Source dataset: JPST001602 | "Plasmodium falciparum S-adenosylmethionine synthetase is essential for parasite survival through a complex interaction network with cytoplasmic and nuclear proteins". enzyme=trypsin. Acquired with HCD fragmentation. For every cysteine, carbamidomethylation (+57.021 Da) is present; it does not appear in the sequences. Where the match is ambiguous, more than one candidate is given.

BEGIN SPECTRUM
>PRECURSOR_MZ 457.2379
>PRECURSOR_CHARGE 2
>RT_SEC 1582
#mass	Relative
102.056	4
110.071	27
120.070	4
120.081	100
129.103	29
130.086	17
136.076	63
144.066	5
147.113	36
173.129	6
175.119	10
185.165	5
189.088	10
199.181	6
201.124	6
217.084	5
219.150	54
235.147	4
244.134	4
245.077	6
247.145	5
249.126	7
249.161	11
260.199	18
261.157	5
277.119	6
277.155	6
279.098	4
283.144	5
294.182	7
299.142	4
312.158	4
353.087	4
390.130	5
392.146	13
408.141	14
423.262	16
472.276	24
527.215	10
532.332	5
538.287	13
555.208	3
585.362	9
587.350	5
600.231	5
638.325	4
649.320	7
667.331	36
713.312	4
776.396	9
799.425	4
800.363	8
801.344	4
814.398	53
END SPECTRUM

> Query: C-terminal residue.
K, that is, lysine.

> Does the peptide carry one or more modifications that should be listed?
No, there is none to report.

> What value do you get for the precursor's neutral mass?
912.461 Da = 2 × (m/z − 1.00728).

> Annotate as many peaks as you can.
| m/z | ion |
|---|---|
| 102.06 | immonium E |
| 120.08 | immonium F |
| 129.10 | y(1)-H2O |
| 130.09 | y(1)-NH3 |
| 136.08 | immonium Y |
| 147.11 | y(1) |
| 217.08 | internal-ED-CO |
| 219.15 | a(2) |
| 245.08 | internal-ED |
| 247.15 | b(2) |
| 249.13 | internal-FE-CO |
| 249.16 | internal-YL-CO |
| 260.20 | y(2) |
| 277.12 | internal-FE |
| 277.16 | internal-YL |
| 279.10 | internal-DY |
| 390.13 | internal-EDY-H2O |
| 392.15 | internal-FED |
| 408.14 | internal-EDY |
| 423.26 | y(3) |
| 538.29 | y(4) |
| 555.21 | internal-FEDY |
| 649.32 | y(5)-H2O |
| 667.33 | y(5) |
| 814.40 | y(6) |

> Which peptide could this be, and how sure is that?
VFEDYLK 0.99

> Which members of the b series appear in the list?
b2.

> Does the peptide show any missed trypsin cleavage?
Count: 0.